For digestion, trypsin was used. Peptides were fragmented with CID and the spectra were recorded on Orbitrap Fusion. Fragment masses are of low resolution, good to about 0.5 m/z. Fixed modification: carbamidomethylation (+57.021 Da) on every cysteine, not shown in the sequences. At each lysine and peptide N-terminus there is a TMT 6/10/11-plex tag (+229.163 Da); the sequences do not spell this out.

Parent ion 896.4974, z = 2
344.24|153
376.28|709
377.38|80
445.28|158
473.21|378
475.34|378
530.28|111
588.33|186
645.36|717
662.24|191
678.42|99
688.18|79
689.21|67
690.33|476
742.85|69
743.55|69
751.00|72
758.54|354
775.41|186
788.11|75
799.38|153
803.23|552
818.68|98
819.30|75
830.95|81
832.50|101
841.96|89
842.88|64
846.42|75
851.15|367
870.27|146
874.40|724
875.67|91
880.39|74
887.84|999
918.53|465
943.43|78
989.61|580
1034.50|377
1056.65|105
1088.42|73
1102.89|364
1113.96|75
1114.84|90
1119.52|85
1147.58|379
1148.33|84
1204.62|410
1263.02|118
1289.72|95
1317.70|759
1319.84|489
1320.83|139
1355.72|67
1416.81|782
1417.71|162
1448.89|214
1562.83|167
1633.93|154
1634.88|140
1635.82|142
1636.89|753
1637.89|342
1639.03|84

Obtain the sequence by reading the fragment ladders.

The neutral mass calculated from the precursor m/z 896.4974 and charge 2+ is 1790.980 Da.

Start at 19.018 (water plus a proton) and follow the y series from the C-terminus:
y1 376.28: +357.26 = K(+229.16)
y2 475.34: +99.06 = V
y3 588.33: +112.99 = L/I
y4 645.36: +57.03 = G
y5 758.54: +113.18 = L/I
y6 918.53: +159.99 = C(+57.02)
y7 989.61: +71.08 = A
y8 1102.89: +113.28 = L/I
y10 1319.84: +216.95 = a gap that could be C(+57.02) + G
y11 1448.89: +129.05 = E
Whole peptide (MH+) minus the last y ion: 343.10 = N with the terminal +229.16

b ions in order from the N-terminus, measured from a proton (1.007):
b1 344.24: +343.23 = N with the terminal +229.16
b2 473.21: +128.97 = E
b3 530.28: +57.07 = G
b4 690.33: +160.05 = C(+57.02)
b6 874.40: +184.07 = a gap that could be A + L/I, or P + S
b7 1034.50: +160.10 = C(+57.02)
b8 1147.58: +113.08 = L/I
b9 1204.62: +57.04 = G
b10 1317.70: +113.08 = L/I
b11 1416.81: +99.11 = V
Between the last b ion and the whole peptide (MH+ - H2O): 357.17 = K(+229.16)

Peptide matched to the spectrum: NEGCLACLGLVK, computed mass 1790.979 Da. These steps cannot tell L from I.

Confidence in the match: confident
Fragment annotation:
344.24 → b1
376.28 → y1
377.38 → y1 13C
445.28 → a2
473.21 → b2
475.34 → y2
530.28 → b3
588.33 → y3
645.36 → y4
662.24 → a4
690.33 → b4
758.54 → y5
775.41 → a5
846.42 → a6
874.40 → b6
887.84 → precursor-H2O++
918.53 → y6
989.61 → y7
1034.50 → b7
1102.89 → y8
1119.52 → a8
1147.58 → b8
1204.62 → b9
1317.70 → b10
1319.84 → y10
1320.83 → y10 13C
1416.81 → b11
1417.71 → b11 13C
1448.89 → y11